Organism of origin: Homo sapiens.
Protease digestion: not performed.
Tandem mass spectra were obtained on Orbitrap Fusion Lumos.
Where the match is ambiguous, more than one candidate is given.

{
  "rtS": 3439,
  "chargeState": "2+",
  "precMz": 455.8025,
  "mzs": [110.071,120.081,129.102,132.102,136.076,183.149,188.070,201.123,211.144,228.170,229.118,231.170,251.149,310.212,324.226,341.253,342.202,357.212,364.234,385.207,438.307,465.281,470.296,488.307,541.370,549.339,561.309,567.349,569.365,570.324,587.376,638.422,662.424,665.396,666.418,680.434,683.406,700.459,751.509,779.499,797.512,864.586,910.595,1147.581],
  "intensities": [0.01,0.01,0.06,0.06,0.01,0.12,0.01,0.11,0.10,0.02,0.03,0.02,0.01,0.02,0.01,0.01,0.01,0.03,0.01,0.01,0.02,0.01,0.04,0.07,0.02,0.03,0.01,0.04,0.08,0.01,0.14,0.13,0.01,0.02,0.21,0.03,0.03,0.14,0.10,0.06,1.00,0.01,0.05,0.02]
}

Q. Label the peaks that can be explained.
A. [(132.10, "y1"), (231.17, "y2"), (488.31, "y4"), (587.38, "y5"), (700.46, "y6"), (797.51, "y7"), (211.14, "b2"), (324.23, "b3"), (680.43, "b6"), (779.50, "b7"), (342.20, "y3-H2O"), (470.30, "y4-H2O"), (569.37, "y5-H2O"), (662.42, "b6-H2O"), (183.15, "a2"), (751.51, "a7"), (910.60, "precursor"), (201.12, "internal EV-CO"), (228.17, "internal VK"), (229.12, "internal EV"), (310.21, "internal PLV"), (341.25, "internal LVK"), (357.21, "internal VKE"), (438.31, "internal PLVK"), (567.35, "internal PLVKE"), (666.42, "internal PLVKEV")]

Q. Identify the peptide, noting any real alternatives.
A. LPLVKEVL (confidence 0.99)

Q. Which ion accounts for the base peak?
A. m/z 797.512 represents y7, namely the last 7 residues (PLVKEVL), charge 1+.